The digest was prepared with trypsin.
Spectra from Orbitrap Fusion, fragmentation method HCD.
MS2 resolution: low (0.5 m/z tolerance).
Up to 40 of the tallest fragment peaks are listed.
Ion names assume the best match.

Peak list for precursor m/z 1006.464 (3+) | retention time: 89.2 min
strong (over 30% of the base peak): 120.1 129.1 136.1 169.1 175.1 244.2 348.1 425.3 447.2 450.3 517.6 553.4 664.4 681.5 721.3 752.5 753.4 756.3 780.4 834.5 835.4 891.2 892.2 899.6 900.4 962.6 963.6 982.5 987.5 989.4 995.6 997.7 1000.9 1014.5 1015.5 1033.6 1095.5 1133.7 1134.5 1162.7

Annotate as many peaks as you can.
F immonium = 120.1; Y immonium = 136.1; y_1 = 175.1; y_3 = 425.3; y_7²⁺ = 450.3; b_10²⁺ = 517.6; y_4 = 553.4; b_6 = 664.4; y_5 = 681.5; b_7 = 721.3; y_6 = 752.5; b_8 = 834.5; y_7 = 899.6; y_7 iso1 = 900.4; b_9 = 962.6; b_9 iso1 = 963.6; precursor-H2O³⁺ = 1000.9; y_8 = 1014.5; y_8 iso1 = 1015.5; b_10 = 1033.6; b_20²⁺ = 1133.7; b_11 = 1162.7

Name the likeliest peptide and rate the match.
1. KGDVYTGLQAETFSEDDFDFAQQHLR - 90%

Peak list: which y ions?
y1, y3, y4, y5, y6, y7 and y8.

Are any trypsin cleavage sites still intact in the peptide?
The peptide has 1, after K1.